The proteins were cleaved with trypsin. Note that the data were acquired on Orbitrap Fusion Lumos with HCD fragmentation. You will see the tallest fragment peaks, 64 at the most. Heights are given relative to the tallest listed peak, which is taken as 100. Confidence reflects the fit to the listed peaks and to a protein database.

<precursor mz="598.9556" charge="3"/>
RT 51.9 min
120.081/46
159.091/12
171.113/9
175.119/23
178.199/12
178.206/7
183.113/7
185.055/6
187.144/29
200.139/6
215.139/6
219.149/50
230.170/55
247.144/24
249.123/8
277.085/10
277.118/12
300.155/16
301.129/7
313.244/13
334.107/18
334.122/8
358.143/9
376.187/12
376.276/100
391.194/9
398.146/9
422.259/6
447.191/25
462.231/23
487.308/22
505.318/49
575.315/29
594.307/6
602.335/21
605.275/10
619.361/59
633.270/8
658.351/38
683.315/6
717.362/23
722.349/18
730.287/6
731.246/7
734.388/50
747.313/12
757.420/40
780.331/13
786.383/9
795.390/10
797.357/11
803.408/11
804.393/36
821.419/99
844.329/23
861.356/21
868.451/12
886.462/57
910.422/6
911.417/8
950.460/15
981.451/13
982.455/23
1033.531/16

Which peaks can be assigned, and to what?
y1+ at 376.276, y2+ at 505.318, y3+ at 619.361, y4+ at 734.388, y5+ at 821.419, b2+ at 171.113, b3+ at 300.155, b4+ at 447.191, b5+ at 633.270, b6+ at 747.313, b7+ at 861.356, y2-H2O+ at 487.308, y3-NH3+ at 602.335, y4-NH3+ at 717.362, y5-H2O+ at 803.408, y5-NH3+ at 804.393, b6-CH4SO+ at 683.315, b6-NH3+ at 730.287, b7-CH4SO+ at 797.357, b7-NH3+ at 844.329, a5+ at 605.275, EM[+15.9949] internal at 277.085, WN internal at 301.129, GEM[+15.9949] internal at 334.107, M[+15.9949]W internal at 334.122, imm(W) at 159.091, whole tag at 230.170

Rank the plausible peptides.
LGEM[+15.9949]WNNLSDNEK[+229.1629], probability 99%

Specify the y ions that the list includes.
y1, y2, y3, y4 and y5.

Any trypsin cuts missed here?
Missed sites: 0.

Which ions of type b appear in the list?
b2, b3, b4, b5, b6 and b7.